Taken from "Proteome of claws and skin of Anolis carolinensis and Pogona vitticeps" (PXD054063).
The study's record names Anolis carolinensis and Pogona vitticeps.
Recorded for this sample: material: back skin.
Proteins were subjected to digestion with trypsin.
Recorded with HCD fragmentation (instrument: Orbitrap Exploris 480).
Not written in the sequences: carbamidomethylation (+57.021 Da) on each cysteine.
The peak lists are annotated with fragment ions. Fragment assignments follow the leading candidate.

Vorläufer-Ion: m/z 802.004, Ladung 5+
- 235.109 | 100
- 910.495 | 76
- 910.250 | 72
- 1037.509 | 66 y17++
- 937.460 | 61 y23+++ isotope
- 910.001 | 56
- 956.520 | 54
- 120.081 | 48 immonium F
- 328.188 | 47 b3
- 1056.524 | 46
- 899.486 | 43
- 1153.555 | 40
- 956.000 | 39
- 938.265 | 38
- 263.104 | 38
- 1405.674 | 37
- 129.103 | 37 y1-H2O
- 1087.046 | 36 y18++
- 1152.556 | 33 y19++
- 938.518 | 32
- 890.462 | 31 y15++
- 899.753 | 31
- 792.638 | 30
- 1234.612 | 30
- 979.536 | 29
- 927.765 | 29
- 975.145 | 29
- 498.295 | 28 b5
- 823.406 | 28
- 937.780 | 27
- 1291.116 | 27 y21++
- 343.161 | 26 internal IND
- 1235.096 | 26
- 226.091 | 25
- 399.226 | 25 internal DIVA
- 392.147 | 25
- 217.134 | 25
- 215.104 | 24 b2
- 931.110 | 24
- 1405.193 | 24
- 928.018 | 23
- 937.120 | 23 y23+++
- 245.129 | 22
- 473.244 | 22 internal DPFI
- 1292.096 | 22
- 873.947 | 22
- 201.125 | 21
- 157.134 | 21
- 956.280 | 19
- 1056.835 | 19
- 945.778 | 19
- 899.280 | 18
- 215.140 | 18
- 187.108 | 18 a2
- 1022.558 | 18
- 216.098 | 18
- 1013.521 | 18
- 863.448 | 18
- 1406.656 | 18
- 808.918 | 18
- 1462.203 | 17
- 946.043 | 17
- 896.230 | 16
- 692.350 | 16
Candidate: VDIVAINDPFIDLNYMVYMFKYDSTHGRFHGTVK
Confidence: high, 90%
Explained intensity: 28%
Backbone bonds with an ion: 9 of 33
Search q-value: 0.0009
Observed mass: 4004.984 Da
Order not shown by the fragments: V1-D2, V4-A5, I6-I11, D12-L13, N14-Y15, Y18-M19, F20-K34